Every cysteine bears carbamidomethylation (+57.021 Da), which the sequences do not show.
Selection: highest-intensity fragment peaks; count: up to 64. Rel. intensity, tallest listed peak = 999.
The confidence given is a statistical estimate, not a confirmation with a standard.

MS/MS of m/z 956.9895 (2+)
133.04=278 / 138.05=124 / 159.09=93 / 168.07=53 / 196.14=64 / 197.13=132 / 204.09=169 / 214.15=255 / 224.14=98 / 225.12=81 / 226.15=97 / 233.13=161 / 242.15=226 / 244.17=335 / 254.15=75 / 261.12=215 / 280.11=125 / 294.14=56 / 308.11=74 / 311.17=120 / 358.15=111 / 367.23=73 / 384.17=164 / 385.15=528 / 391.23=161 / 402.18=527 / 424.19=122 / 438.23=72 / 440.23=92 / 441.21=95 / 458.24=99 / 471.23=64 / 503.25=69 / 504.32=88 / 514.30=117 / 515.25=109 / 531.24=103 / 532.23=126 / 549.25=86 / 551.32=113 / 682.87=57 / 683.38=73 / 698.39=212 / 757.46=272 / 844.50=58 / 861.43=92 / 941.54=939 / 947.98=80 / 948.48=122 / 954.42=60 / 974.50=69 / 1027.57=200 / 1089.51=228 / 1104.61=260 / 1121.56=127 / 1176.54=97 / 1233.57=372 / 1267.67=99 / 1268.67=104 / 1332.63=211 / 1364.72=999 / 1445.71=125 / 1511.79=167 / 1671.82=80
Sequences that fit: {"QLCFPYYPSPGVLFPK": 0.99}
Mods: only the fixed ones | Elemental formula: C94H133N19O22S | Monoisotopic mass: 1911.9593 Da | Precursor mass error: +2.7 ppm | Neutral mass: 1911.964 Da | Order not fixed by the main ion series: Q1-L2, P10-V12, P15-K16
Fragment assignments: 1364.72 -> y12, 941.54 -> y9, 385.15 -> b3-NH3, 402.18 -> b3, 244.17 -> y2, 133.04 -> imm. C(cam), 757.46 -> y7, 1104.61 -> y10, 214.15 -> a2, 242.15 -> b2, 261.12 -> int PY, 1511.79 -> y13, 384.17 -> b3-H2O, 233.13 -> int PY-CO, 391.23 -> y3, 532.23 -> b4-NH3, 280.11 -> int CF-CO, 424.19 -> int PYY, 948.48 -> precursor-NH3^2, 514.30 -> int PGVLF, 551.32 -> int PSPGVL, 1268.67 -> y11+i, 531.24 -> b4-H2O, 1267.67 -> y11, 224.14 -> b2-H2O, 226.15 -> y2-H2O, 504.32 -> y4, 549.25 -> b4, 225.12 -> b2-NH3, 947.98 -> precursor-H2O^2, 1671.82 -> y14, 254.15 -> int PGV, 308.11 -> int CF, 367.23 -> int PGVL, 438.23 -> int PSPGV, 954.42 -> b7-H2O, 844.50 -> y8, 682.87 -> y12^2

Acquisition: Sample organism: Homo sapiens. Conditions of this sample: material: peripheral blood mononuclear cell nuclear extract; treatment: none (nuclear proteome); extract: nuclear extract, FASP digest; method: label-free, SAX fractionation; fraction: SAX pH 5. Spectra were acquired by HCD fragmentation.